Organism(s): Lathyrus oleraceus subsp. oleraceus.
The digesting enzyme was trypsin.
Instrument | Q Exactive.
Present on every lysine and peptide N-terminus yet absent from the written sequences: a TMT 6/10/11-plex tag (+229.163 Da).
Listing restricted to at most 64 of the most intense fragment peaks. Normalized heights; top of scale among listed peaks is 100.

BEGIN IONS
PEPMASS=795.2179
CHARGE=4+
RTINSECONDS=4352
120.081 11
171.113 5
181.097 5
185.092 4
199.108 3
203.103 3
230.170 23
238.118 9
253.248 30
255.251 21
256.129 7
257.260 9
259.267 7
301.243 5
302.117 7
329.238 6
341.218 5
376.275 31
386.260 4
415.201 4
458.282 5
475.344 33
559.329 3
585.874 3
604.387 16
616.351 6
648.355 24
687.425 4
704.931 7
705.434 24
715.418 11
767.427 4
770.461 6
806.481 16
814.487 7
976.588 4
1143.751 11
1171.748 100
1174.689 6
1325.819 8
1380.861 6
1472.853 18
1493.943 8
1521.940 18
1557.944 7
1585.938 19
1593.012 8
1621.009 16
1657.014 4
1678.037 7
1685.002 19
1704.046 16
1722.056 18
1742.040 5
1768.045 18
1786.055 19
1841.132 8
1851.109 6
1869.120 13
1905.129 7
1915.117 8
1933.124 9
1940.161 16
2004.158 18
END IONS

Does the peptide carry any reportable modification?
Yes. Modification entry: oxidation on M10.

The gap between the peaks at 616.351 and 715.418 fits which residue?
Measured gap 99.067 versus residue mass 99.068: a match to valine (V).

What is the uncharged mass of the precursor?
Neutral mass: 3176.842 Da; formula: (m/z − 1.00728) × 4.

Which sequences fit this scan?
1) VETGVVKPGM[+15.9949]LVTFAPTGLTTEVK (prob. 99%)

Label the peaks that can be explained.
y1 (376.28), y2 (475.34), y3 (604.39), y4 (705.43), y5 (806.48), y7 (976.59), y9 (1174.69), b1 (329.24), b2 (458.28), b3 (559.33), b4 (616.35), b5 (715.42), b6 (814.49), b7 (1171.75), b9 (1325.82), b10 (1472.85), b11 (1585.94), b12 (1685.00), b13 (1786.06), b14 (1933.12), b15 (2004.16), y4-H2O (687.43), b11-CH4SO (1521.94), b12-CH4SO (1621.01), b13-CH4SO (1722.06), b13-H2O (1768.05), b14-CH4SO (1869.12), b14-H2O (1915.12), b15-CH4SO (1940.16), a1 (301.24), a7 (1143.75), a11 (1557.94), a12 (1657.01), a14 (1905.13), int GL (171.11), int PT-H2O (181.10), int TT-H2O (185.09), int PT (199.11), int TT (203.10), int PTG-H2O (238.12), int PTG (256.13), int PGM[+15.9949] (302.12), int PGM[+15.9949]L (415.20), imm F (120.08), intact tag (230.17)

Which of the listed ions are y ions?
y1, y2, y3, y4, y5, y7 and y9.

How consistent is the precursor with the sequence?
Against the calculated m/z of 795.2158, the error is +2.7 ppm.